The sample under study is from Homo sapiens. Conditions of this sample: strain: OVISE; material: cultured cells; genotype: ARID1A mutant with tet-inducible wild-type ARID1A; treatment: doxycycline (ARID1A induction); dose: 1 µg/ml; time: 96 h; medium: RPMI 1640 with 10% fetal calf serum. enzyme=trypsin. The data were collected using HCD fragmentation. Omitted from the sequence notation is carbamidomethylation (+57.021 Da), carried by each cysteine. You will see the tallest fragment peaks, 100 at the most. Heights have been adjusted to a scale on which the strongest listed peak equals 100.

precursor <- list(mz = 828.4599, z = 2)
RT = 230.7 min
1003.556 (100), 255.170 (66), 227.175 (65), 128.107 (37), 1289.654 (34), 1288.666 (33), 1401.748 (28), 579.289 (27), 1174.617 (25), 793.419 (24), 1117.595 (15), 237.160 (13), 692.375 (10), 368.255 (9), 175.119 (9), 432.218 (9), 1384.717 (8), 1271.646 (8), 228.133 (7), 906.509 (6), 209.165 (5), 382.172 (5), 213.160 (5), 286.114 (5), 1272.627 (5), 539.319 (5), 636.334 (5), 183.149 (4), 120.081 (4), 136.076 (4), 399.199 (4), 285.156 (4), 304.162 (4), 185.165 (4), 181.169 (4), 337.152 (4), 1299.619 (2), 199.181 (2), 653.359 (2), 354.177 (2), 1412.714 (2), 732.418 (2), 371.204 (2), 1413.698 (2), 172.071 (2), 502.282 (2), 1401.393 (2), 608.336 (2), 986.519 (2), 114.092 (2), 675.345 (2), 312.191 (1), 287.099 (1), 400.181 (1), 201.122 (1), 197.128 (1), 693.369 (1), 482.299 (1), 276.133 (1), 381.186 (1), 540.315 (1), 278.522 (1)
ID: (ac)-LVINGNPITIFQER
Est. probability: 99%
Modifications: acetylation on the N-terminus; Theoretical neutral mass: 1654.9043 Da; Explained intensity: 85%; Bonds covered: 12 of 13; Protein match: Glyceraldehyde-3-phosphate dehydrogenase (GAPDH, P04406); Location: 67-80; Taxon: Homo sapiens; Observed mass: 1654.905 Da
Ion assignments: immonium F (120.081), a1 (128.107), int NG (172.071), y1 (175.119), int VI-28 (185.165), int VI (213.160), a2 (227.175), int IN (228.133), b2-18 (237.160), b2 (255.170), int FQ (276.133), int ING (285.156), int NGN (286.114), y2 (304.162), int PIT (312.191), b3 (368.255), int INGN (399.199), y3 (432.218), b4 (482.299), y8^2+ (502.282), b5 (539.319), y4 (579.289), b6-17 (636.334), b6 (653.359), y5-17 (675.345), y5 (692.375), y6 (793.419), y7 (906.509), y8-17 (986.519), y8 (1003.556), y9 (1117.595), y10 (1174.617), y11-17 (1271.646), y11 (1288.666), y12-17 (1384.717), y12 (1401.748)